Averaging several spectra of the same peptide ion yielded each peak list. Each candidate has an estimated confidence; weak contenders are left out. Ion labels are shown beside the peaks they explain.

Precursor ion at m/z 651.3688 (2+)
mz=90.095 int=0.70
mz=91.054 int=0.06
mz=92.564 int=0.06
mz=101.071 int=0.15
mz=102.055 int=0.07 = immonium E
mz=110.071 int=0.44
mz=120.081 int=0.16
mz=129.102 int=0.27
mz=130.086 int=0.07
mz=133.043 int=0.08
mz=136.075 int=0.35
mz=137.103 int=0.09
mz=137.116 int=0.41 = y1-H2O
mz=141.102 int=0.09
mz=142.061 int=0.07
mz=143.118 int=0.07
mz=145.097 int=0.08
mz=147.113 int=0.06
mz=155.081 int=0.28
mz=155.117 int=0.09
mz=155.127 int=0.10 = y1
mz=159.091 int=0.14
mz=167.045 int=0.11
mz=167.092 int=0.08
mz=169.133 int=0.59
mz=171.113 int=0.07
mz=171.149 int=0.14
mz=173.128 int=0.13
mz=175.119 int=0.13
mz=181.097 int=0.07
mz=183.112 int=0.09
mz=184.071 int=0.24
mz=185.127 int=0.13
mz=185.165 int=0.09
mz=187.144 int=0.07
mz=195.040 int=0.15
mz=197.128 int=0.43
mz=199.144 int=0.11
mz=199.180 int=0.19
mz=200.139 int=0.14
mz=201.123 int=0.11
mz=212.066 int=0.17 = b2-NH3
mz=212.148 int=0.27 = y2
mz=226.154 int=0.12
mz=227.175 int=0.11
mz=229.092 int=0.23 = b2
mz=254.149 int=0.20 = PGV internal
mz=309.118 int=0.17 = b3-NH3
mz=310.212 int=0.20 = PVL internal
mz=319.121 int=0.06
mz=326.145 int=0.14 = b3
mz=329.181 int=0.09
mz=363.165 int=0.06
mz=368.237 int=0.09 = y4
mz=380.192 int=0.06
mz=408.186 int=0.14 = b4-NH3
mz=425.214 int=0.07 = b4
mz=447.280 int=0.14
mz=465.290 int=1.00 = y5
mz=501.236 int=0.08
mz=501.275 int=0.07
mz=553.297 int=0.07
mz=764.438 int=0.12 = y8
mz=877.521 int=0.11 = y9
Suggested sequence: NNPVLIGEPGVGK[Label:13C(6)15N(2)]
Confidence: 99%
Calculated mass: 1300.7230 Da | Matched intensity: 32% | Protein match: Chaperone protein ClpB (clpB, P63284) | Organism: Escherichia coli | Order taken from the database: I6-E8, G10-V11

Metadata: Source organism: Escherichia coli. How were the ions fragmented? By HCD.